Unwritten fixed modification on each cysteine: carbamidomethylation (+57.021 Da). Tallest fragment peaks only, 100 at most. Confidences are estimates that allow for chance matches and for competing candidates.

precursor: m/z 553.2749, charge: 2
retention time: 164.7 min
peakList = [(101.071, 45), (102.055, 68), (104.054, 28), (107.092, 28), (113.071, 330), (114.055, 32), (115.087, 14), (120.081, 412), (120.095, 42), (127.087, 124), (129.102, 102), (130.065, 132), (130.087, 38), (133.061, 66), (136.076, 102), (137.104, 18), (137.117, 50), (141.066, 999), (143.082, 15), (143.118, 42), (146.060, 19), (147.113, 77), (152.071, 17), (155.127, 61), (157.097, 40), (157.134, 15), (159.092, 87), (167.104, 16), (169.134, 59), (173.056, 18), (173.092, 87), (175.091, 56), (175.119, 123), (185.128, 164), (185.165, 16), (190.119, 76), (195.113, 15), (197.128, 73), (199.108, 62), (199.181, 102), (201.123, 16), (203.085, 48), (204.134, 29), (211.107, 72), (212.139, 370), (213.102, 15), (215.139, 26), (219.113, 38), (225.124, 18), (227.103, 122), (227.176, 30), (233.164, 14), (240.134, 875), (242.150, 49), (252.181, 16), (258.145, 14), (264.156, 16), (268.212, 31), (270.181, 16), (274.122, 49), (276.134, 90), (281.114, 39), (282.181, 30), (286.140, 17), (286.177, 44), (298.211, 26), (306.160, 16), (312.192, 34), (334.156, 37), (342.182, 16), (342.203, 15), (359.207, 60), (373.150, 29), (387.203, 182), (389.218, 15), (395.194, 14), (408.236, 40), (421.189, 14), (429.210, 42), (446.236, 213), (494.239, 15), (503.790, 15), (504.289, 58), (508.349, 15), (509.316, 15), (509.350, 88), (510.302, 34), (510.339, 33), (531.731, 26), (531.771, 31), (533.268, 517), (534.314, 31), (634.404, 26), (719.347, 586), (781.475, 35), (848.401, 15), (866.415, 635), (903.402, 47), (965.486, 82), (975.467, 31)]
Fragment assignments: {"175.119": "y1+", "446.236": "y4+", "533.268": "y5+", "719.347": "y6+", "866.415": "y7+", "965.486": "y8+", "141.066": "b1+", "240.134": "b2+", "387.203": "b3+", "429.210": "y4-NH3+", "848.401": "y7-H2O+", "113.071": "a1+", "212.139": "a2+", "359.207": "a3+", "306.160": "internal-FW-CO", "334.156": "internal-FW", "421.189": "internal-FWS", "120.081": "imm(F)", "159.092": "imm(W)"}
Top candidate: [+43.0058]-PVFWSPSSR (99%)
Modifications: carbamylation on the N-terminus
Molecular formula: C51H72N14O14
Error: +0.0 ppm
Share of listed intensity explained: 62%
Bonds covered: 6 of 8
Source protein: Isoleucine--tRNA ligase, mitochondrial (IARS2, Q9NSE4)
Protein positions: 242-250
Organism: Homo sapiens
Measured neutral mass: 1104.535 Da
Residues whose order the peaks leave open: P6-S8

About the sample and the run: The material is from Homo sapiens. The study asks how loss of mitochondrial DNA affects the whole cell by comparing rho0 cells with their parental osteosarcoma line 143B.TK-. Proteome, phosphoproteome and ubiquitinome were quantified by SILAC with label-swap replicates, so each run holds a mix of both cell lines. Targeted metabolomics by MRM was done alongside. Experimental condition: material: cells; strain: 143B.TK- and its rho0 derivative (mixed); method: SILAC labelling, Q Exactive; silac mix: rho0 cells versus parental 143B.TK- cells. Enzymatic digestion was performed using trypsin. The data were collected using HCD fragmentation.